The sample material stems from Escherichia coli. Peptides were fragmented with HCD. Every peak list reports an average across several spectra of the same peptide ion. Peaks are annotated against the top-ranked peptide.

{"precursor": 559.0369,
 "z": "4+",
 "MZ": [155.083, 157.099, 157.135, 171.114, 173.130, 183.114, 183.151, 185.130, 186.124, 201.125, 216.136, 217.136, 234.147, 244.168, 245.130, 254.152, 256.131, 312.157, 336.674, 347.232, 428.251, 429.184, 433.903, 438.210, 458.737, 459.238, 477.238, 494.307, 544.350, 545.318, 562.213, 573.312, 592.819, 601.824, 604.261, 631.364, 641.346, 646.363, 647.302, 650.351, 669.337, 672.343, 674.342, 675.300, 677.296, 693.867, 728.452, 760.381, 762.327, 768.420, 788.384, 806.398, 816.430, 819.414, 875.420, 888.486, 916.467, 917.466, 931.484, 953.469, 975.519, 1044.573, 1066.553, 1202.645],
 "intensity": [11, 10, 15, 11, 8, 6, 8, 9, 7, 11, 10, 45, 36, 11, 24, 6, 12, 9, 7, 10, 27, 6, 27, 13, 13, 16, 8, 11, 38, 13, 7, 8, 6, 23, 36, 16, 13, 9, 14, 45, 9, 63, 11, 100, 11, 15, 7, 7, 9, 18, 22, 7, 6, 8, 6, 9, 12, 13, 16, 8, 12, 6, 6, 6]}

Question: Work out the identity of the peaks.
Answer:
157.135  a2
185.130  b2
216.136  y2-H2O
234.147  y2
256.131  int PGT
347.232  y3
433.903  y11+++
573.312  y9++
592.819  y10-H2O++
601.824  y10++
631.364  y5
641.346  y11-H2O++
650.351  y11++
669.337  int PGTLYH
693.867  y12++
768.420  y6
931.484  y7
1044.573  y8
1202.645  y10

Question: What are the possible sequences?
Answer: AIC[Carbamidomethyl]KSCAISPGTLYHHFISK (prob. 99%)

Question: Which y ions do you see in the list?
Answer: y2, y3, y5, y6, y7, y8, y9, y10, y11 and y12.

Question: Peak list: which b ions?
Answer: b2.